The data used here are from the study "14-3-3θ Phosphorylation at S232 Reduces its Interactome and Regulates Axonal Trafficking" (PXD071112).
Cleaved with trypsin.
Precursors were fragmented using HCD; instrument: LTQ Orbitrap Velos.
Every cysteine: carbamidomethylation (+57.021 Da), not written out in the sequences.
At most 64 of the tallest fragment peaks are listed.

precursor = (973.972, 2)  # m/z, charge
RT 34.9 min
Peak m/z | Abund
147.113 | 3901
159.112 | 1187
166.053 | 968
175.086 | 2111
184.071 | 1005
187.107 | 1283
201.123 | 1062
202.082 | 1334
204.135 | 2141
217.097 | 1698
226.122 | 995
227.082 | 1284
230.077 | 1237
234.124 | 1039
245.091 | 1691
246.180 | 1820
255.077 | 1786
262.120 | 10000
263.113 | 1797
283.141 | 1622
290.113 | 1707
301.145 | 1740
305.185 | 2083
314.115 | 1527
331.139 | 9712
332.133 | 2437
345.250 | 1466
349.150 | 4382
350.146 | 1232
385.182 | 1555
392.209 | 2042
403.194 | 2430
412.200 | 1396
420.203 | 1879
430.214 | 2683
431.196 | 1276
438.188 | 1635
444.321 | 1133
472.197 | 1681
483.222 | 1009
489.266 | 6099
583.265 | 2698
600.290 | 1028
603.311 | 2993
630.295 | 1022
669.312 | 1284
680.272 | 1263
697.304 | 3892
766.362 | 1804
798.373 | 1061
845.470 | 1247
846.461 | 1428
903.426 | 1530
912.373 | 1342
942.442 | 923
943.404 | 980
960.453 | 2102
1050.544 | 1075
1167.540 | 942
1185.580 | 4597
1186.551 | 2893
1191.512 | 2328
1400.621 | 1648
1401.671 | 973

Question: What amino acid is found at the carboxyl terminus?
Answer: K, lysine.

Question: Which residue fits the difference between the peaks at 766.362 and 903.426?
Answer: With a residue mass of 137.059, histidine (H) matches the gap of 137.064.

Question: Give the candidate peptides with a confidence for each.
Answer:
#1 FNSVVTNPQGHYNPSTGK, probability 0.99

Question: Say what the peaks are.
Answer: y1 (147.11), int NS-H2O (184.07), y2-NH3 (187.11), int VT (201.12), int NS (202.08), y2 (204.14), a2 (234.12), b2-NH3 (245.09), b2 (262.12), int PQG (283.14), y3 (305.19), b3-H2O (331.14), b3 (349.15), y4 (392.21), b4-H2O (430.21), b4-NH3 (431.20), int GHYN (472.20), y5 (489.27), int PQGHY (583.27), y6 (603.31), int PQGHYN (697.30), y7 (766.36), y8 (903.43), y9-H2O (942.44), y9 (960.45), y11-H2O (1167.54), y11 (1185.58)

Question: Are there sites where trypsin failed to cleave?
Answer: None.

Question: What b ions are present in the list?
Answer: b2 and b3.

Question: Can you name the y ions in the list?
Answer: y1, y2, y3, y4, y5, y6, y7, y8, y9 and y11.